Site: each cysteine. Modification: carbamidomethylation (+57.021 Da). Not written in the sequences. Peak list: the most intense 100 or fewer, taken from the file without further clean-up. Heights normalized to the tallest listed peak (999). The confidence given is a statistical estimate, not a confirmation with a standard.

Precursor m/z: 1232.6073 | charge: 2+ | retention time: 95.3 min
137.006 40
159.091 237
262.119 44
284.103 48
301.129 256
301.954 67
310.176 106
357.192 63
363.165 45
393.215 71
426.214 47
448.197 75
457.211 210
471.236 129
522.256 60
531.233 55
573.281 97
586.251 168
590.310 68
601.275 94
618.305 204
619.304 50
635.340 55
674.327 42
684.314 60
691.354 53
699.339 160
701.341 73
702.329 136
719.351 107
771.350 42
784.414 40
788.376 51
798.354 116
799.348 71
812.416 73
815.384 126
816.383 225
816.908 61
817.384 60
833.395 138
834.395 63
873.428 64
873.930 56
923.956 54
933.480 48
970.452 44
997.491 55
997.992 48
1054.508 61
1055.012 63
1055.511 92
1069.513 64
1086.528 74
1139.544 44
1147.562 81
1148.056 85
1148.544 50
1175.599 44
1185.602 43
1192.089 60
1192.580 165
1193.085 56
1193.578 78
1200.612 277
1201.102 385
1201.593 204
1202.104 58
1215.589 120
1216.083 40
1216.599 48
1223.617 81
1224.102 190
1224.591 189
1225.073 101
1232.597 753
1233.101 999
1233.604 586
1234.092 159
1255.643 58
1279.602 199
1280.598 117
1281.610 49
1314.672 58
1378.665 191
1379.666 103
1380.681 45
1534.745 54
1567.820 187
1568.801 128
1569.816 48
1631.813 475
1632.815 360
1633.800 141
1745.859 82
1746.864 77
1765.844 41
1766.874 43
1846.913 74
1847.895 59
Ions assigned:
mz,ion
1233.101,precursor^2+ 13C
1232.597,precursor^2+
1233.604,precursor^2+ 13C2
1631.813,y14
1632.815,y14 13C
1200.612,precursor-CH4SO^2+
301.129,internal WN
159.091,imm W
457.211,y3
618.305,b5
1279.602,y10
1378.665,y11
1224.102,precursor-NH3^2+
1567.820,y14-CH4SO
586.251,y4
1192.580,y9
699.339,y5
833.395,b7
702.329,b6-NH3
471.236,b4
815.384,b7-H2O
1280.598,y10 13C
719.351,b6
310.176,y2
1379.666,y11 13C
601.275,b5-NH3
1055.511,y8
1148.056,y19^2+ 13C
1745.859,y15
1147.562,y19^2+
1223.617,precursor-H2O^2+
1193.578,y9 13C
1746.864,y15 13C
448.197,internal WNF
1086.528,b10
1846.913,y16
812.416,y6
701.341,b6-H2O
393.215,y3-CH4SO
590.310,a5
873.428,y15^2+
1069.513,b10-NH3
357.192,b3
1055.012,y18^2+ 13C
834.395,b7 13C
1054.508,y18^2+
522.256,y4-CH4SO
1314.672,y11-CH4SO
873.930,y15^2+ 13C
635.340,y5-CH4SO
997.491,y17^2+
923.956,y16^2+
1534.745,y13
691.354,a6
619.304,b5 13C
1281.610,y10 13C2
997.992,y17^2+ 13C
363.165,internal NFT
1380.681,y11 13C2
262.119,internal NF
970.452,b9-NH3
1185.602,b11
1765.844,b16
Proposed peptide: GIWNFTNPGVVSHNEILEM[+15.9949]YK - almost certain
Chemical formula: C112H166N28O33S; Calculated mass: 2463.1893 Da; Precursor error: +4.4 ppm; Bonds covered: 16 of 20; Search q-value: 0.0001; Measured neutral mass: 2463.200 Da; Residues the ladder does not order: G1-I2, G9-V10, N14-E15, Y20-K21

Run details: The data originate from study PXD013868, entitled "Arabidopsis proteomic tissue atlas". Species: Arabidopsis thaliana. The sample: strain: Columbia-0; genotype: wild type. Digested with trypsin. Fragmentation was carried out by HCD, with Q Exactive HF as the instrument.